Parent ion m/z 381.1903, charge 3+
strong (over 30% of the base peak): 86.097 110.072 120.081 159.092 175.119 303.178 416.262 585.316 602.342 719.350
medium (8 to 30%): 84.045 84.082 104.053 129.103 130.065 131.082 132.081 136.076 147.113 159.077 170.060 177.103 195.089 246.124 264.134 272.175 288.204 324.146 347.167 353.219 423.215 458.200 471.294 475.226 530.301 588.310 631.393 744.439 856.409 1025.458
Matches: {"VWHMLQGDR": "confident"}
Elemental formula: C50H76N16O13S; Calculated mass: 1140.5498 Da; Observed mass: 1140.549 Da
Annotated peaks: 84.045 = immonium Q-NH3; 86.097 = immonium L/I; 104.053 = immonium M; 110.072 = immonium H; 159.092 = immonium W; 175.119 = y1+; 324.146 = internal WH; 347.167 = y3+; 423.215 = b3+; 458.200 = y4-NH3+; 475.226 = y4+; 588.310 = y5+; 719.350 = y6+; 856.409 = y7+; 1025.458 = y8-NH3+

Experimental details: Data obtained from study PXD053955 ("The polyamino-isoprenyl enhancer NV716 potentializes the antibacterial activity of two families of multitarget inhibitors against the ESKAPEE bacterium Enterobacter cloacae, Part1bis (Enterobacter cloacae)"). Biological source: Enterobacter cloacae. Conditions of this sample: strain: ATCC 23355; material: cell lysate; extract: streptavidin enrichment of click-labelled proteins. Protease: trypsin. The experiment used Q Exactive Plus as its mass spectrometer. The peak lists were processed by MaxQuant, which moves fragments of known charge to their 1+ m/z.